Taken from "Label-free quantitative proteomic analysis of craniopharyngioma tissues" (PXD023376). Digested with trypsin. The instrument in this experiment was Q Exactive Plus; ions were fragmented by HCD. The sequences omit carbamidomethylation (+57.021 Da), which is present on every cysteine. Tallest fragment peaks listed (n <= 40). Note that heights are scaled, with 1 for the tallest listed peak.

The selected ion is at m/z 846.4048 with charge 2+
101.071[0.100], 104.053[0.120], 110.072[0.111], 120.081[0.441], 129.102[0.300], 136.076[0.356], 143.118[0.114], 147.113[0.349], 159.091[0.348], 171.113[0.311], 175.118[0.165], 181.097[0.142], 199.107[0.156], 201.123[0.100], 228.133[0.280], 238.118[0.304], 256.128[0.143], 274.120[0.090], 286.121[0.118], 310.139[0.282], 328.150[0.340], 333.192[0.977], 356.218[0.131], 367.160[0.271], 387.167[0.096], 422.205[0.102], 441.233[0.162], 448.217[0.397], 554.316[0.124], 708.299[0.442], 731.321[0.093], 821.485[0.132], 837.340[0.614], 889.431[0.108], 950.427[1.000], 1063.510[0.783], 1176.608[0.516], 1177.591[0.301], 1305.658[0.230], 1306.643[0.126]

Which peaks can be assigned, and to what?
y1 +K: 147.11
y2 +W: 333.19
y3 +D: 448.22
y5 +ME: 708.30
y6 +E: 837.34
y7 +I: 950.43
y8 +L: 1063.51
y9 +L: 1176.61
b3 +MGP: 286.12
b4 +T: 387.17
y1-H2O: 129.10
internal-PT-CO: 171.11
internal-PT-H2O: 181.10
internal-PT: 199.11
internal-GPT-H2O: 238.12
internal-GPT: 256.13
internal-PTE-H2O: 310.14
internal-PTE: 328.15
internal-ELL: 356.22
internal-PTEL: 441.23
internal-PTELL: 554.32
imm. M: 104.05
imm. W: 159.09

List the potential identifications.
MGPTELLIEMEDWK
Conf.: 99%
Other contenders: none close